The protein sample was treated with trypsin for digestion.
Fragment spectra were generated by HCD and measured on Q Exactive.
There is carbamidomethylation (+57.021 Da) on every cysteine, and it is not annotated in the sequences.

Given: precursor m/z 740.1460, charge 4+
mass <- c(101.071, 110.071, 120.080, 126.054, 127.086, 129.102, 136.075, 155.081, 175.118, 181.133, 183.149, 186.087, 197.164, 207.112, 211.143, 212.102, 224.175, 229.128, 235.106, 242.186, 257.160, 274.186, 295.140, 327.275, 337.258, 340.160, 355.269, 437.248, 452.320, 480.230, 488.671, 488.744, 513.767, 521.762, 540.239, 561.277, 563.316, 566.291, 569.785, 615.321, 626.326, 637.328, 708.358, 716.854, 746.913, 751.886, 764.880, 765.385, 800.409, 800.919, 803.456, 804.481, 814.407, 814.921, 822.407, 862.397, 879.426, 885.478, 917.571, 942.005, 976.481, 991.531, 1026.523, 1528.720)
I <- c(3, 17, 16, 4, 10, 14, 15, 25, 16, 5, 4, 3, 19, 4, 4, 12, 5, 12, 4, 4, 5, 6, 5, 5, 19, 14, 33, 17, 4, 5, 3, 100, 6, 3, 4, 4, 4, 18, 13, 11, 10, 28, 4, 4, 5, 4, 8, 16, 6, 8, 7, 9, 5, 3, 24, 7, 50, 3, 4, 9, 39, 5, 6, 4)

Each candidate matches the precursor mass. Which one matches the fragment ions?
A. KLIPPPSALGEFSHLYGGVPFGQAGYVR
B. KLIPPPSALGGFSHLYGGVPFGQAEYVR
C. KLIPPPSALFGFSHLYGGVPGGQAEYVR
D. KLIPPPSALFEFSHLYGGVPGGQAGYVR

C; KLIPPPSALFGFSHLYGGVPGGQAEYVR.

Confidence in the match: 99%
Marked peaks:
y9^2: 488.744
y8: 879.426
y9: 976.481
b3: 355.269
y5: 637.328
int PG: 155.081
y7: 822.407
b3-H2O: 337.258
y4: 566.291
y3: 437.248
immonium H: 110.071
y1: 175.118
y6: 765.385
immonium F: 120.080
immonium Y: 136.075
int PGGQ: 340.160
int PGG: 212.102
int PG-CO: 127.086
b18^2: 942.005
b15^2: 803.456
y8-NH3: 862.397
y2: 274.186
b2-H2O: 224.175
y9-NH3^2: 480.230
a3: 327.275
b14^2: 746.913
y2-NH3: 257.160
int IP-CO: 183.149
int PGGQAE: 540.239
int FS-CO: 207.112
b9: 917.571
int PPPSAL: 563.316
int IP: 211.143
b2: 242.186
int FS: 235.106
b4: 452.320
int GQ: 186.087
immonium Q: 101.071